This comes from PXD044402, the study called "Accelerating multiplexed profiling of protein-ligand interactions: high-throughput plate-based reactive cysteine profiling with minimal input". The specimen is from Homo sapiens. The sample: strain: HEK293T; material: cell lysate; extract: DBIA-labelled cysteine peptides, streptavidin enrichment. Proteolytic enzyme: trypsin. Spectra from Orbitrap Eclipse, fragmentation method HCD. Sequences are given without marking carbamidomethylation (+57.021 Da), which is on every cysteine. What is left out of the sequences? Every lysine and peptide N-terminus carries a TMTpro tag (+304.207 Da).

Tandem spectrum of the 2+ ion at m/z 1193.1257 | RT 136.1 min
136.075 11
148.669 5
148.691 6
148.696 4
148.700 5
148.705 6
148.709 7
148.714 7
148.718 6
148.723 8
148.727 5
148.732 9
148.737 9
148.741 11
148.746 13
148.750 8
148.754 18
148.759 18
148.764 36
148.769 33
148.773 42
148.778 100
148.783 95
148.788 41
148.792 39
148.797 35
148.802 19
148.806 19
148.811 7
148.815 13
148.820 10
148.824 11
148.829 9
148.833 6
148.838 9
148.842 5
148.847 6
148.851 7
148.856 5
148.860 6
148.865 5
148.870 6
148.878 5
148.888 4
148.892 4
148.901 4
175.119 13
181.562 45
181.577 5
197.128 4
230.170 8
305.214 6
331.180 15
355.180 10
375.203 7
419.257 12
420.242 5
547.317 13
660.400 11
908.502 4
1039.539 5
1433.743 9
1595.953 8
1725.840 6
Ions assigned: 136.075: imm Y, 175.119: y1, 305.214: tag ion, 419.257: b1, 547.317: b2, 660.400: b3, 1039.539: b6, 1433.743: y12, 1725.840: y14
Putative peptide: NQLYESYYLNFISAISR
Est. probability: 0.90
Formula: C104[13C]7H166N24[15N]2O32; Theoretical neutral mass: 2384.2337 Da; Intensity explained: 9%; Bond coverage: 6 of 16; Protein: Sec1 family domain-containing protein 1 (SCFD1, Q8WVM8); Protein's organism: Homo sapiens